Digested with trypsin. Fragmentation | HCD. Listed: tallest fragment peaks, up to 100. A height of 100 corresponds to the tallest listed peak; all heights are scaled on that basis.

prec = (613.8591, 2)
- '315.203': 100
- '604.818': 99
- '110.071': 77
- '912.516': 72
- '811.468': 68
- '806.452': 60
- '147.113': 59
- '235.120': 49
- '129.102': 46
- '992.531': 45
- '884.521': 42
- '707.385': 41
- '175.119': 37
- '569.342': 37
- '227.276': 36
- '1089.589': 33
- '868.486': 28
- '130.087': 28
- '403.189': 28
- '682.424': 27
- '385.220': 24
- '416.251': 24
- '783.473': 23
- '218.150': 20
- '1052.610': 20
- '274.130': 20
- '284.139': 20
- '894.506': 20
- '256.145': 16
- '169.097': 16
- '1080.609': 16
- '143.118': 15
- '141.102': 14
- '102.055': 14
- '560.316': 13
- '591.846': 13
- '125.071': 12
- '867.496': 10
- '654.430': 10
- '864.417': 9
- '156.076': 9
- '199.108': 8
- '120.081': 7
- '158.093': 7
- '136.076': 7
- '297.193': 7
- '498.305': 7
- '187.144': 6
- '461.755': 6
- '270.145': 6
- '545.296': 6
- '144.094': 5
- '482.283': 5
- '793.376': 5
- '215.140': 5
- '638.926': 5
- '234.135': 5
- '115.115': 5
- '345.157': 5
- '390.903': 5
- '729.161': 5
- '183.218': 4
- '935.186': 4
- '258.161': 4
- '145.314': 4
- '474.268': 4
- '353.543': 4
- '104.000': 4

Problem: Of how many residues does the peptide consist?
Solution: It contains 11 residues.

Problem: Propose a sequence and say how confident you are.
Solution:
1. RLDLALETPAK | very strong, 99%

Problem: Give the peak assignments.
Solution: y1 at 147.113, y2 at 218.150, y3 at 315.203, y4 at 416.251, y5 at 545.296, b3 at 385.220, b4 at 498.305, b5 at 569.342, b6 at 682.424, b7 at 811.468, b8 at 912.516, b10 at 1080.609, y1-H2O at 129.102, y1-NH3 at 130.087, y3-H2O at 297.193, y10-H2O at 1052.610, b8-H2O at 894.506, a6 at 654.430, a7 at 783.473, a8 at 884.521, int(TPA) at 270.145, imm E at 102.055

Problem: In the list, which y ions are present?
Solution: y1, y2, y3, y4 and y5.

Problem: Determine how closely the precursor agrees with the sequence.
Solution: The calculated m/z is 613.8588, so the error is +0.5 ppm.

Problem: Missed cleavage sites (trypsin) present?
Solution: n = 1; after R1.

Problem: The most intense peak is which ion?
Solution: Peak at m/z 315.203, assigned y3: the last 3 residues (PAK), charge 1+.